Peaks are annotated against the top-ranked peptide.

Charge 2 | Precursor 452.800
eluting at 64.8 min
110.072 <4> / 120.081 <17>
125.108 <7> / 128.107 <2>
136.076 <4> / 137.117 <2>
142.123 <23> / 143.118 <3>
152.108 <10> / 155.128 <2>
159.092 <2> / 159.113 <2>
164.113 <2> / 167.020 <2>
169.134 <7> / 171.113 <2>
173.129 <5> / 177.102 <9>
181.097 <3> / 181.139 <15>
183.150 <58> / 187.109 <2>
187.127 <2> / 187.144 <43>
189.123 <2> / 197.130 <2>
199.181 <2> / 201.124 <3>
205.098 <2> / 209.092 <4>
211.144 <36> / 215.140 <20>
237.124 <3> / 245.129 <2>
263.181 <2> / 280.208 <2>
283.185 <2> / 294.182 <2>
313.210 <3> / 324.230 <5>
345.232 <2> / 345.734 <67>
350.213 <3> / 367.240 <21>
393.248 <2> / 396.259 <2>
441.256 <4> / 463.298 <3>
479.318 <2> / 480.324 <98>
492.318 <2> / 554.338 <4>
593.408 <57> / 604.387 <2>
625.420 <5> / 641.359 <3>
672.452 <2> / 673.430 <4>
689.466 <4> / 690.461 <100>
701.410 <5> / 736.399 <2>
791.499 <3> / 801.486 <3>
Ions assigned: internal-SV-CO at 159.113; y1-NH3 at 164.113; internal-LS-CO at 173.129; y1 at 181.139; internal-PL-CO at 183.150; internal-SV at 187.109; a2 at 187.144; b2-H2O at 197.130; internal-LS at 201.124; internal-PL at 211.144; b2 at 215.140; y2-NH3 at 263.181; y2 at 280.208; b3-H2O at 294.182; internal-PLL at 324.230; y6 2+ at 345.734; y3-NH3 at 350.213; y3 at 367.240; y7 2+ at 396.259; y4-NH3 at 463.298; y4 at 480.324; y5 at 593.408; y6-H2O at 672.452; y6-NH3 at 673.430; y6 at 690.461
Ranking:
1) LTPLLSVR[Label:13C(6)] - secure
Calculated monoisotopic mass: 903.5849 Da | Share of listed intensity explained: 77% | Protein match: Serrate RNA effector molecule homolog (SRRT, Q9BXP5) | Protein positions: 670-677 | Neutral mass: 903.585 Da | Order not fixed by the main ion series: none

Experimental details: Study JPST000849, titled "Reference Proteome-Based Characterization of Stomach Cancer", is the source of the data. The biological material was derived from Homo sapiens. The sample: strain: SNU-1; material: cells; health: stomach cancer; fraction: fraction 7. Cleaved with trypsin. Tandem mass spectra were obtained on Q Exactive by means of HCD fragmentation.